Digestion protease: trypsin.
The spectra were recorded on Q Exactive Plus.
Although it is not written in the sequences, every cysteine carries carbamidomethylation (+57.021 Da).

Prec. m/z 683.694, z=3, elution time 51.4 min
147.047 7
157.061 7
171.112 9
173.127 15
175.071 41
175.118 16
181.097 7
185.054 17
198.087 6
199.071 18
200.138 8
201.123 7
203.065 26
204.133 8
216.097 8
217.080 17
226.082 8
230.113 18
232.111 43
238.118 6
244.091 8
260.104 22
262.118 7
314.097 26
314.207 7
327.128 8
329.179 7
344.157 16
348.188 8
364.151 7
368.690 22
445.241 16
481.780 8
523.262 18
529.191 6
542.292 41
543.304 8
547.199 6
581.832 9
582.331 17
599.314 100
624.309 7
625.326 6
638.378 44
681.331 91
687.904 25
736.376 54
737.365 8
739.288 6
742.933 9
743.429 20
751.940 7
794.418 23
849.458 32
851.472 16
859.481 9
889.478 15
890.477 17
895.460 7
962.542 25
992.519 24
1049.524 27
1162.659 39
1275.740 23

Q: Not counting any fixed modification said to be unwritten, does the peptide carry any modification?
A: No modification to report.

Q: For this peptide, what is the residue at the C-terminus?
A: K, lysine.

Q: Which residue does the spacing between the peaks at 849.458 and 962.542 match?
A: Taking the difference yields 113.084, in agreement with leucine or isoleucine (L/I), residue mass 113.084.

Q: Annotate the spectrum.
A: 173.13 internal LS-CO, 175.07 a(2), 185.05 b(2)-H2O, 198.09 internal NT-H2O, 199.07 internal SE-H2O, 201.12 internal LS, 203.07 b(2), 204.13 y(2), 216.10 internal NT, 217.08 internal SE, 226.08 internal EN-H2O, 230.11 internal TQ, 244.09 internal EN, 314.10 b(3)-H2O, 314.21 internal LSI, 329.18 internal TQV, 344.16 internal NTQ, 348.19 y(4), 368.69 y(8)^2, 445.24 y(5), 481.78 y(10)^2, 529.19 b(5)-H2O, 542.29 y(6), 547.20 b(5), 581.83 y(12)^2, 599.31 y(7), 638.38 y(13)^2, 687.90 y(14)^2, 736.38 y(8), 742.93 y(15)-H2O^2, 743.43 y(15)-NH3^2, 751.94 y(15)^2, 849.46 y(9), 859.48 y(17)^2, 962.54 y(10), 1162.66 y(12), 1275.74 y(13)

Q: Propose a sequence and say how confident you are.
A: DSENTQVLSILLHGPPGSGK
Match confidence: almost certain, 99%
Further peaks fit a co-eluting peptide: CVMSNFNFGPTLGTGSFGR, 3+, precursor 683.65. Ions: 175.12 y(1), 260.10 b(2), 523.26 y(5), 624.31 y(6), 681.33 y(7), 739.29 b(6), 794.42 y(8), 895.46 y(9), 992.52 y(10)